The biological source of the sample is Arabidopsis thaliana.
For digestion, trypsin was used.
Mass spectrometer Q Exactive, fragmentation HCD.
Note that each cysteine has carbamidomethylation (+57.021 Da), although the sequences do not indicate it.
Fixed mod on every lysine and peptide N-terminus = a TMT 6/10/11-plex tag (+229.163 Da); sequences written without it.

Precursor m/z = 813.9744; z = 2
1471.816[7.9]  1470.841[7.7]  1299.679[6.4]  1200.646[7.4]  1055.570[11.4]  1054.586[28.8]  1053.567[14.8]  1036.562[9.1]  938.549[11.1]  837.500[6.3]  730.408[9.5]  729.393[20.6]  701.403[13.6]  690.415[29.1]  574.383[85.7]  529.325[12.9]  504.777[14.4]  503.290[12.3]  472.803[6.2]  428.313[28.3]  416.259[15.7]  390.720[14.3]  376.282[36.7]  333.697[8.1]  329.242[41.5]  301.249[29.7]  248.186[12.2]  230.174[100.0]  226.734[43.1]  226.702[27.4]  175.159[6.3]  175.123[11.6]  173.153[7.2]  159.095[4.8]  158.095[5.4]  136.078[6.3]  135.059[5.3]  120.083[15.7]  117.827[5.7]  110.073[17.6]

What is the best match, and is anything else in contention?
VVFDFTDPTK, very high, 99%

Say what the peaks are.
120.083: F immonium
230.174: cleaved tag
301.249: a(1)
329.242: b(1)
376.282: y(1)
428.313: b(2)
574.383: y(3)
690.415: b(4)
837.500: b(5)
938.549: b(6)
1053.567: b(7)

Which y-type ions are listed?
y1 and y3.

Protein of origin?
Serine/threonine protein phosphatase 2A 59 kDa regulatory subunit B' eta isoform (B'ETA, Q9LU89), residues 118 to 127 (other genes whose proteins hold it: 4).